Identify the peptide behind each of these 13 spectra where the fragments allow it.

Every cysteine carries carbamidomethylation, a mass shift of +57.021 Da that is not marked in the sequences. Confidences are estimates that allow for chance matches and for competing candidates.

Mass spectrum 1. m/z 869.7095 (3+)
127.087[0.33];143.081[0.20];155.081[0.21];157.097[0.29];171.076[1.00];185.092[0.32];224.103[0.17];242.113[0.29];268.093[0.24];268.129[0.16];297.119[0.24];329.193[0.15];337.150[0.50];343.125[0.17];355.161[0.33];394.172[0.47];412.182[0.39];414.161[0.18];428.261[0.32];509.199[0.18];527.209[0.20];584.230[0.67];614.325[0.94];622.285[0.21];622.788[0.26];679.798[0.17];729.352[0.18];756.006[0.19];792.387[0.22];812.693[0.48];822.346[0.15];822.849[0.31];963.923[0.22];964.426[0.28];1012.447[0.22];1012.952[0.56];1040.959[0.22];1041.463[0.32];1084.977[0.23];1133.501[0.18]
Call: GDP(+15.99)GPSGPP(+15.99)GIP(+15.99)GDDGERGDDGEVGPR
Probability: 35%
Fragment assignments:
127.087[0.33] unknown;143.081[0.20] unknown;155.081[0.21] unknown;157.097[0.29] unknown;171.076[1.00] unknown;185.092[0.32] unknown;224.103[0.17] internal GPS-H2O;242.113[0.29] internal GPS;268.093[0.24] b3-H2O;268.129[0.16] internal P(+15.99)GP;297.119[0.24] unknown;329.193[0.15] y3;337.150[0.50] unknown;343.125[0.17] b4;355.161[0.33] internal P(+15.99)GPS;394.172[0.47] unknown;412.182[0.39] internal P(+15.99)GPSG;414.161[0.18] unknown;428.261[0.32] y4;509.199[0.18] b6-H2O;527.209[0.20] b6;584.230[0.67] b7;614.325[0.94] y6;622.285[0.21] y12^2+;622.788[0.26] y12^2+ M+1;679.798[0.17] y13^2+;729.352[0.18] y7;756.006[0.19] unknown;792.387[0.22] unknown;812.693[0.48] unknown;822.346[0.15] y16^2+;822.849[0.31] unknown;963.923[0.22] y19^2+;964.426[0.28] b11;1012.447[0.22] y20^2+;1012.952[0.56] unknown;1040.959[0.22] y21^2+;1041.463[0.32] y21^2+ M+1;1084.977[0.23] unknown;1133.501[0.18] unknown

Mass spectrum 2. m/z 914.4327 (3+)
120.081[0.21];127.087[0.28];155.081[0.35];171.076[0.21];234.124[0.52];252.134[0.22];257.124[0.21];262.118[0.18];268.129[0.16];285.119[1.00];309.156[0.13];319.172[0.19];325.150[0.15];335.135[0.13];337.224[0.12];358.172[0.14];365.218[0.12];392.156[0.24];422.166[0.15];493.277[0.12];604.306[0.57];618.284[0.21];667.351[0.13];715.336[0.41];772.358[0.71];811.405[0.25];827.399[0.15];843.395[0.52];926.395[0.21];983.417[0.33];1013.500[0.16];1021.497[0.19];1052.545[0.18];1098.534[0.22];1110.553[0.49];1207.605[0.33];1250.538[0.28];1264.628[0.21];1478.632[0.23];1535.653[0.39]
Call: GQ(+0.98)PGFPGPSGQPGQSGPPGQHGFPGTPGR
Probability: 15%
Runners-up: GQPGFPGPSGQPGQ(+0.98)SGPPGQHGFPGTPGR (10%); GQPGFPGPSGQ(+0.98)PGQSGPPGQHGFPGTPGR (10%)
Fragment assignments for the first candidate:
120.081[0.21] immonium F;127.087[0.28] unknown;155.081[0.35] unknown;171.076[0.21] unknown;234.124[0.52] unknown;252.134[0.22] unknown;257.124[0.21] unknown;262.118[0.18] unknown;268.129[0.16] unknown;285.119[1.00] unknown;309.156[0.13] unknown;319.172[0.19] unknown;325.150[0.15] unknown;335.135[0.13] unknown;337.224[0.12] unknown;358.172[0.14] unknown;365.218[0.12] unknown;392.156[0.24] unknown;422.166[0.15] unknown;493.277[0.12] unknown;604.306[0.57] y12^2+;618.284[0.21] unknown;667.351[0.13] unknown;715.336[0.41] unknown;772.358[0.71] unknown;811.405[0.25] unknown;827.399[0.15] unknown;843.395[0.52] unknown;926.395[0.21] unknown;983.417[0.33] unknown;1013.500[0.16] unknown;1021.497[0.19] unknown;1052.545[0.18] unknown;1098.534[0.22] unknown;1110.553[0.49] y11;1207.605[0.33] y12;1250.538[0.28] unknown;1264.628[0.21] unknown;1478.632[0.23] unknown;1535.653[0.39] unknown

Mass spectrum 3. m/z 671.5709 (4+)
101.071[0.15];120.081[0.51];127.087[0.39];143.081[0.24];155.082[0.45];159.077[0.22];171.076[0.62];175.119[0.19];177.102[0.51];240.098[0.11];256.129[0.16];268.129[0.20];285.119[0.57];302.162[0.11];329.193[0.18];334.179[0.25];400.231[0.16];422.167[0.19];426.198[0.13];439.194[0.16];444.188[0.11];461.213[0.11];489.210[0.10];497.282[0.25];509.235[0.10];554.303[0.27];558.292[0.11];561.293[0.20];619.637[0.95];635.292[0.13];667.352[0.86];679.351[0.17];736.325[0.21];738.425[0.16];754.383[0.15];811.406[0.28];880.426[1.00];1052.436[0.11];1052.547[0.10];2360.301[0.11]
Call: GFP(+15.99)GNPGPP(+15.99)GSP(+15.99)GAAGHQGAIGSP(+15.99)GPAGPR
Probability: 10%
Runners-up: GFP(+15.99)GNP(+15.99)GPPGSP(+15.99)GAAGHQGAIGSP(+15.99)GPAGPR (10%); GFP(+15.99)GNP(+15.99)GPP(+15.99)GSPGAAGHQGAIGSP(+15.99)GPAGPR (10%)
Fragment assignments for the first candidate:
101.071[0.15] immonium Q;120.081[0.51] immonium F;127.087[0.39] unknown;143.081[0.24] unknown;155.082[0.45] unknown;159.077[0.22] unknown;171.076[0.62] unknown;175.119[0.19] y1;177.102[0.51] a2;240.098[0.11] unknown;256.129[0.16] unknown;268.129[0.20] internal GPP(+15.99);285.119[0.57] internal P(+15.99)GN;302.162[0.11] unknown;329.193[0.18] y3;334.179[0.25] y7^2+;400.231[0.16] y4;422.167[0.19] unknown;426.198[0.13] unknown;439.194[0.16] internal P(+15.99)GNPG;444.188[0.11] unknown;461.213[0.11] a5;489.210[0.10] b5;497.282[0.25] y5;509.235[0.10] internal PGPP(+15.99)GS;554.303[0.27] y6;558.292[0.11] unknown;561.293[0.20] unknown;619.637[0.95] unknown;635.292[0.13] unknown;667.352[0.86] y7;679.351[0.17] unknown;736.325[0.21] unknown;738.425[0.16] unknown;754.383[0.15] y8;811.406[0.28] y9;880.426[1.00] unknown;1052.436[0.11] unknown;1052.547[0.10] y12;2360.301[0.11] unknown

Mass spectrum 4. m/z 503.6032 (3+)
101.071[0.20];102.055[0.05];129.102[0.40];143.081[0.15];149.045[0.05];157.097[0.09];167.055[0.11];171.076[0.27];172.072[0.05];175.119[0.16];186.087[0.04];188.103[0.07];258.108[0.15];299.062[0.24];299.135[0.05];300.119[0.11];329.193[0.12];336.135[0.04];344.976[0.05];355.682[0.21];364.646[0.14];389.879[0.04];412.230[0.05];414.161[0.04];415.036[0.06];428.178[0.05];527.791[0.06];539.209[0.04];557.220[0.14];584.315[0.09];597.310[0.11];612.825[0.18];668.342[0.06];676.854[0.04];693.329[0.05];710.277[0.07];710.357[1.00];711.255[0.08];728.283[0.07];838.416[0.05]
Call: GVQGP(+15.99)P(+15.99)GPTGKP(+15.99)GRR
Probability: 35%
Fragment assignments:
101.071[0.20] immonium Q;102.055[0.05] unknown;129.102[0.40] a2;143.081[0.15] unknown;149.045[0.05] unknown;157.097[0.09] b2;167.055[0.11] unknown;171.076[0.27] unknown;172.072[0.05] unknown;175.119[0.16] y1;186.087[0.04] unknown;188.103[0.07] unknown;258.108[0.15] unknown;299.062[0.24] unknown;299.135[0.05] internal QGP(+15.99);300.119[0.11] unknown;329.193[0.12] unknown;336.135[0.04] unknown;344.976[0.05] unknown;355.682[0.21] unknown;364.646[0.14] unknown;389.879[0.04] unknown;412.230[0.05] unknown;414.161[0.04] unknown;415.036[0.06] unknown;428.178[0.05] unknown;527.791[0.06] y10^2+;539.209[0.04] unknown;557.220[0.14] unknown;584.315[0.09] y11^2+;597.310[0.11] unknown;612.825[0.18] y12^2+;668.342[0.06] y13-NH3^2+;676.854[0.04] y13^2+;693.329[0.05] unknown;710.277[0.07] unknown;710.357[1.00] unknown;711.255[0.08] unknown;728.283[0.07] unknown;838.416[0.05] unknown

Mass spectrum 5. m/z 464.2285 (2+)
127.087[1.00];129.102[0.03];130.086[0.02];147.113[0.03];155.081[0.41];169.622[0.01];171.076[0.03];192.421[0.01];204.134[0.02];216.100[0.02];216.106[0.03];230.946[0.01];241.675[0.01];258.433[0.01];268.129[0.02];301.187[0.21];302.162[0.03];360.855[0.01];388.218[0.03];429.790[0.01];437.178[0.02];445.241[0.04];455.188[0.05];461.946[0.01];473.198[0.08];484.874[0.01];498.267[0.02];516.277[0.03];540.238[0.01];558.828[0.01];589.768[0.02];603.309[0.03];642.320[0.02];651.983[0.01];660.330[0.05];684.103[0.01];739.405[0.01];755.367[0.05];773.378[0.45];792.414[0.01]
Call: GPP(+15.99)GSAGSPGK
Probability: 90%
Order not shown by the fragments: G1-P2
Fragment assignments:
127.087[1.00] a2;129.102[0.03] y1-H2O;130.086[0.02] y1-NH3;147.113[0.03] y1;155.081[0.41] b2;169.622[0.01] unknown;171.076[0.03] internal P(+15.99)G;192.421[0.01] unknown;204.134[0.02] y2;216.100[0.02] unknown;216.106[0.03] unknown;230.946[0.01] unknown;241.675[0.01] unknown;258.433[0.01] unknown;268.129[0.02] b3;301.187[0.21] y3;302.162[0.03] y7^2+;360.855[0.01] unknown;388.218[0.03] y4;429.790[0.01] unknown;437.178[0.02] unknown;445.241[0.04] y5;455.188[0.05] unknown;461.946[0.01] unknown;473.198[0.08] internal P(+15.99)GSAGS;484.874[0.01] unknown;498.267[0.02] y6-H2O;516.277[0.03] y6;540.238[0.01] b7;558.828[0.01] unknown;589.768[0.02] unknown;603.309[0.03] y7;642.320[0.02] y8-H2O;651.983[0.01] unknown;660.330[0.05] y8;684.103[0.01] unknown;739.405[0.01] unknown;755.367[0.05] y9-H2O;773.378[0.45] y9;792.414[0.01] unknown

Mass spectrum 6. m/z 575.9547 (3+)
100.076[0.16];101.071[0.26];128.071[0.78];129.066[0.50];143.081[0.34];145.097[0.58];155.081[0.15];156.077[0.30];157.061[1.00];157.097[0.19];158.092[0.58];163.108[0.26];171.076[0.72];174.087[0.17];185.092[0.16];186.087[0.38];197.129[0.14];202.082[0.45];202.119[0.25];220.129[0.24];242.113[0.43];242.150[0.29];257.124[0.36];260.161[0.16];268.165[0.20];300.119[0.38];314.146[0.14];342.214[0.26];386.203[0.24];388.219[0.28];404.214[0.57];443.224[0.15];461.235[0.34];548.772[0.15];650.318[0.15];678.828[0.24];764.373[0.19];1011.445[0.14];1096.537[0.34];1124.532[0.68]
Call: unassigned

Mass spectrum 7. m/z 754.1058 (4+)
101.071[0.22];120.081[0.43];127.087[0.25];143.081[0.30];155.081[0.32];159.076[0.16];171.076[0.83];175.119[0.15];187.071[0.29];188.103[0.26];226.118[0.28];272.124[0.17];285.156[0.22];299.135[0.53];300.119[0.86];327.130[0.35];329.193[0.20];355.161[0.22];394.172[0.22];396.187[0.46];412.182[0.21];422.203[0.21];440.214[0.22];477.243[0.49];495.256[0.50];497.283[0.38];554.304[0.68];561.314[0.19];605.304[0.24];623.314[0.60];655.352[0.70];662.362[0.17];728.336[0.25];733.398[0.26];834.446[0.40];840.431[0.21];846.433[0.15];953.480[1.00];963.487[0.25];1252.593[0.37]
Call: GPP(+15.99)GAVGAP(+15.99)GPQGFQGPAGEP(+15.99)GEP(+15.99)GQTGPAGPR
Probability: 30%
Fragment assignments:
101.071[0.22] immonium Q;120.081[0.43] immonium F;127.087[0.25] a2;143.081[0.30] internal P(+15.99)G-CO;155.081[0.32] b2;159.076[0.16] internal TG;171.076[0.83] internal P(+15.99)G;175.119[0.15] y1;187.071[0.29] internal GE;188.103[0.26] unknown;226.118[0.28] internal PQ;272.124[0.17] unknown;285.156[0.22] internal GAVG;299.135[0.53] internal P(+15.99)GQ;300.119[0.86] internal GEP(+15.99);327.130[0.35] unknown;329.193[0.20] y3;355.161[0.22] internal PAGE;394.172[0.22] unknown;396.187[0.46] b5;412.182[0.21] unknown;422.203[0.21] unknown;440.214[0.22] unknown;477.243[0.49] y10^2+;495.256[0.50] b6;497.283[0.38] y5;554.304[0.68] y6;561.314[0.19] unknown;605.304[0.24] b8-H2O;623.314[0.60] b8;655.352[0.70] y7;662.362[0.17] unknown;728.336[0.25] unknown;733.398[0.26] unknown;834.446[0.40] unknown;840.431[0.21] y9;846.433[0.15] unknown;953.480[1.00] y10;963.487[0.25] unknown;1252.593[0.37] y13

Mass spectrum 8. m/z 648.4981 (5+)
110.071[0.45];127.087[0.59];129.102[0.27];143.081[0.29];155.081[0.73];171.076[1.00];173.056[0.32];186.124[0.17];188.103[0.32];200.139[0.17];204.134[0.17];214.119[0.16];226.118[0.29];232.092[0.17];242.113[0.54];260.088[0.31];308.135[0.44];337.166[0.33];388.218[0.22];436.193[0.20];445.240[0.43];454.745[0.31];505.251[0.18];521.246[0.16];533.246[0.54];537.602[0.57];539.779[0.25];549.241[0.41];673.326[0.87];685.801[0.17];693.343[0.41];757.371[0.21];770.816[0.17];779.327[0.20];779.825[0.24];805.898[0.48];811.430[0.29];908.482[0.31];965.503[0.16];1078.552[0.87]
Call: unassigned

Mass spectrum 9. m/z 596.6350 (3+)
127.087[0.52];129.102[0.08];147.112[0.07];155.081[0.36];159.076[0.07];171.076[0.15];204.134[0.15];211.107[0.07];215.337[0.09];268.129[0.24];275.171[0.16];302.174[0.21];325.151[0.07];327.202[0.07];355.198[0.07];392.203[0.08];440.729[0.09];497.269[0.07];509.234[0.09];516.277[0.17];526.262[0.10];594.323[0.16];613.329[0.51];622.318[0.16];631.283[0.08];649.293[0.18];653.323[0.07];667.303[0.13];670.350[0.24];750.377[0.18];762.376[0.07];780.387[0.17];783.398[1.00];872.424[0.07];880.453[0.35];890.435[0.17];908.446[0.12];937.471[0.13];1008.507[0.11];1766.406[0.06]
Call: TGPP(+15.99)GPSGIAGPP(+15.99)GPP(+15.99)GAAGK
Probability: 65%
Fragment assignments:
127.087[0.52] internal GP-CO;129.102[0.08] y1-H2O;147.112[0.07] y1;155.081[0.36] internal GP;159.076[0.07] b2;171.076[0.15] internal P(+15.99)G;204.134[0.15] y2;211.107[0.07] internal PP(+15.99);215.337[0.09] unknown;268.129[0.24] internal GPP(+15.99);275.171[0.16] y3;302.174[0.21] unknown;325.151[0.07] internal GPP(+15.99)G;327.202[0.07] unknown;355.198[0.07] internal PSGI;392.203[0.08] y9^2+;440.729[0.09] y10^2+;497.269[0.07] unknown;509.234[0.09] internal PP(+15.99)GPSG;516.277[0.17] y6;526.262[0.10] unknown;594.323[0.16] unknown;613.329[0.51] y7;622.318[0.16] unknown;631.283[0.08] unknown;649.293[0.18] b8-H2O;653.323[0.07] y8-NH3;667.303[0.13] b8;670.350[0.24] y8;750.377[0.18] unknown;762.376[0.07] b9-H2O;780.387[0.17] b9;783.398[1.00] y9;872.424[0.07] unknown;880.453[0.35] y10;890.435[0.17] b11-H2O;908.446[0.12] b11;937.471[0.13] y11;1008.507[0.11] y12;1766.406[0.06] unknown

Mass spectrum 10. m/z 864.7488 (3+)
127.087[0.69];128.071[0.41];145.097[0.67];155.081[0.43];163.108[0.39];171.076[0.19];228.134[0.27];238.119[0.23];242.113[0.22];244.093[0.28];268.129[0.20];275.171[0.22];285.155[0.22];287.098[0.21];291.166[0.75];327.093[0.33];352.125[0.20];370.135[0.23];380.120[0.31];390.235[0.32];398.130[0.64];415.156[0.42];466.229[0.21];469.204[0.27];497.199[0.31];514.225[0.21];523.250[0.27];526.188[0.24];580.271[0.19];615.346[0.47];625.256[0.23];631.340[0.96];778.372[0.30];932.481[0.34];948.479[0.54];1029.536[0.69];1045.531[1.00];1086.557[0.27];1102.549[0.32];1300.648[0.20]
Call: no reliable match

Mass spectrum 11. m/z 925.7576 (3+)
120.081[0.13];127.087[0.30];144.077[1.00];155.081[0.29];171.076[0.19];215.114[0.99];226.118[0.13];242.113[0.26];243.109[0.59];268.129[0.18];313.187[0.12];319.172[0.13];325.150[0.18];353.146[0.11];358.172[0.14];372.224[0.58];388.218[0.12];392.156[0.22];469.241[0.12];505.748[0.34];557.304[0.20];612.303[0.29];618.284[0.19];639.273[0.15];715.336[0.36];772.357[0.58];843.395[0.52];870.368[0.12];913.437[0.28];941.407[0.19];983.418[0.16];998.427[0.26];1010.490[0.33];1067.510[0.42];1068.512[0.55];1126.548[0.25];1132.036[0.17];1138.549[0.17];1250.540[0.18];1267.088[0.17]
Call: unidentified

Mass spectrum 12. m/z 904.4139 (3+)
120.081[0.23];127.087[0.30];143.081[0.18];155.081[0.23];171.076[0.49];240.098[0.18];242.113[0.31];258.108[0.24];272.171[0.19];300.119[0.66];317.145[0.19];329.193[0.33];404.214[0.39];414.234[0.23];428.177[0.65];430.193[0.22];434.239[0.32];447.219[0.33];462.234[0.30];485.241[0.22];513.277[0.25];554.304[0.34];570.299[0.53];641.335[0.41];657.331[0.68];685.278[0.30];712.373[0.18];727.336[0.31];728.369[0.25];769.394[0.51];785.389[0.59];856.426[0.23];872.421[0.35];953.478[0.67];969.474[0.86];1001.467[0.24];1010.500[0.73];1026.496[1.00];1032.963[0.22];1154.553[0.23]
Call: GFSGLQGPP(+15.99)GSP(+15.99)GSP(+15.99)GEQGPSGASGP(+15.99)AGPR
Probability: 35%
Fragment assignments:
120.081[0.23] immonium F;127.087[0.30] internal GP-CO;143.081[0.18] internal P(+15.99)G-CO;155.081[0.23] internal GP;171.076[0.49] internal P(+15.99)G;240.098[0.18] internal EQ-H2O;242.113[0.31] internal GPS;258.108[0.24] internal EQ;272.171[0.19] y2;300.119[0.66] internal P(+15.99)GE;317.145[0.19] unknown;329.193[0.33] y3;404.214[0.39] unknown;414.234[0.23] unknown;428.177[0.65] internal P(+15.99)GEQ;430.193[0.22] unknown;434.239[0.32] a5;447.219[0.33] unknown;462.234[0.30] b5;485.241[0.22] y11^2+;513.277[0.25] y5;554.304[0.34] unknown;570.299[0.53] y6;641.335[0.41] unknown;657.331[0.68] y7;685.278[0.30] unknown;712.373[0.18] unknown;727.336[0.31] y16^2+;728.369[0.25] y8;769.394[0.51] unknown;785.389[0.59] y9;856.426[0.23] unknown;872.421[0.35] y10;953.478[0.67] unknown;969.474[0.86] y11;1001.467[0.24] b11;1010.500[0.73] unknown;1026.496[1.00] y12;1032.963[0.22] y23^2+;1154.553[0.23] y13

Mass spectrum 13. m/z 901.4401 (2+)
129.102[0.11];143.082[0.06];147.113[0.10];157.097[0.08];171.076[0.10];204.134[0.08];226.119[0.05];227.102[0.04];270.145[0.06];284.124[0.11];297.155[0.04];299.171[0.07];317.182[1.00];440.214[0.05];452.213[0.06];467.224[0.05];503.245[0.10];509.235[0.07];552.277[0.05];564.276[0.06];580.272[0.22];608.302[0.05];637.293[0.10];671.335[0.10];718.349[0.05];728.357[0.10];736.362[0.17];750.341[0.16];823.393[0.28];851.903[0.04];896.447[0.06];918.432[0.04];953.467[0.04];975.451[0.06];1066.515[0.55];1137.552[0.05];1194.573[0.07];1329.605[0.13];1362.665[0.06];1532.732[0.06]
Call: VGP(+15.99)P(+15.99)GPAGAP(+15.99)GPAGPAGEP(+15.99)GK
Probability: 75%
Fragment assignments:
129.102[0.11] a2;143.082[0.06] internal GP(+15.99)-CO;147.113[0.10] y1;157.097[0.08] b2;171.076[0.10] internal GP(+15.99);204.134[0.08] y2;226.119[0.05] internal GPA;227.102[0.04] internal P(+15.99)P(+15.99);270.145[0.06] b3;284.124[0.11] internal GP(+15.99)P(+15.99);297.155[0.04] internal PAGA;299.171[0.07] y3-H2O;317.182[1.00] y3;440.214[0.05] b5;452.213[0.06] internal P(+15.99)P(+15.99)GPA;467.224[0.05] internal P(+15.99)GPAGA;503.245[0.10] y5;509.235[0.07] internal P(+15.99)P(+15.99)GPAG;552.277[0.05] unknown;564.276[0.06] unknown;580.272[0.22] unknown;608.302[0.05] b7;637.293[0.10] unknown;671.335[0.10] y7;718.349[0.05] b9-H2O;728.357[0.10] y8;736.362[0.17] b9;750.341[0.16] unknown;823.393[0.28] y19^2+;851.903[0.04] y20^2+;896.447[0.06] y10;918.432[0.04] unknown;953.467[0.04] y11;975.451[0.06] unknown;1066.515[0.55] y12;1137.552[0.05] y13;1194.573[0.07] y14;1329.605[0.13] unknown;1362.665[0.06] y16;1532.732[0.06] y18

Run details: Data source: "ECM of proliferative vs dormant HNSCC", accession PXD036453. Species in the dataset: Homo sapiens and Mus musculus. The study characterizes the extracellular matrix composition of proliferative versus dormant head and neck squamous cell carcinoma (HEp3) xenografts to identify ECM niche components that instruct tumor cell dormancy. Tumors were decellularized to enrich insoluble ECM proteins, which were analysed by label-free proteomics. Tumors mechanically disrupted, decellularized by sequential buffer extraction (CNCS kit) to enrich insoluble ECM; reduced (DTT), alkylated, PNGaseF-deglycosylated, Lys-C/trypsin digested, desalted; label-free LC-MS/MS on Orbitrap. Conditions of this sample: strain: HEp3; material: tumor xenograft; health: head and neck squamous cell carcinoma; tumor state: proliferative; extract: decellularized ECM-enriched insoluble fraction. enzyme=trypsin. Mass spectrometer: LTQ Orbitrap Velos.